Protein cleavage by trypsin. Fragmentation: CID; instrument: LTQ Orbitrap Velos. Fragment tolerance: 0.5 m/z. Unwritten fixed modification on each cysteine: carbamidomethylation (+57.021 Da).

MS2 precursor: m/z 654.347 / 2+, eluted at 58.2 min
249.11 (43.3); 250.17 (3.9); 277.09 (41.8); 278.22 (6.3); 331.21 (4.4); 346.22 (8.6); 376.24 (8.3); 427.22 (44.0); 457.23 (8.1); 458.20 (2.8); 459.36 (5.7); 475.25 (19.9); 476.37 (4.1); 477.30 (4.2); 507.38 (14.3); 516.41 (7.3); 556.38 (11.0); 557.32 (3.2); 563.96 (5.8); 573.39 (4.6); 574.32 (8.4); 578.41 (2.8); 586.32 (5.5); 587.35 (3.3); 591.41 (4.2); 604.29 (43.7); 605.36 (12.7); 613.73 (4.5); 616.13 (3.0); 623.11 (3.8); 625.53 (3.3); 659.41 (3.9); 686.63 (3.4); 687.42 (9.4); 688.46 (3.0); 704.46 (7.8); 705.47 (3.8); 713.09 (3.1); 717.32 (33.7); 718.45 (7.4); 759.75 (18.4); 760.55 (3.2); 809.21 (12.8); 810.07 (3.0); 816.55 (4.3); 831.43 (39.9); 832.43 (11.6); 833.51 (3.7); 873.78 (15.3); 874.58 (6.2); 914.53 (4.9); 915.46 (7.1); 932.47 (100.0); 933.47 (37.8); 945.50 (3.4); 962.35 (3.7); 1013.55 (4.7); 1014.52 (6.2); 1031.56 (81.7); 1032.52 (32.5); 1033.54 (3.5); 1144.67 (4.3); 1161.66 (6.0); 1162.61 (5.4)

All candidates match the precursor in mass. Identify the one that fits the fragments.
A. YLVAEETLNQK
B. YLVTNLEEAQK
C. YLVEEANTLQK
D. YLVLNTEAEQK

B.

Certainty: near certain, 99%
Ion assignments: 932.47 y8, 1031.56 y9, 604.29 y5, 249.11 a2, 277.09 b2, 831.43 y7, 933.47 y8 iso1, 717.32 y6, 1032.52 y9 iso1, 475.25 y4, 507.38 y9-18(2+), 605.36 y5 iso1, 832.43 y7 iso1, 687.42 b6-17, 346.22 y3, 574.32 b5-17, 376.24 b3, 457.23 y4-18, 704.46 b6, 718.45 y6 iso1, 516.41 y9(2+), 915.46 y8-17, 1014.52 y9-17, 1161.66 b10, 459.36 b4-18, 586.32 y5-18, 1162.61 b10 iso1, 914.53 y8-18, 1013.55 y9-18, 573.39 b5-18, 1144.67 y10, 477.30 b4, 591.41 b5, 476.37 y4 iso1, 705.47 b6 iso1, 962.35 b8, 1033.54 b9, 945.50 b8-17, 688.46 b6-17 iso1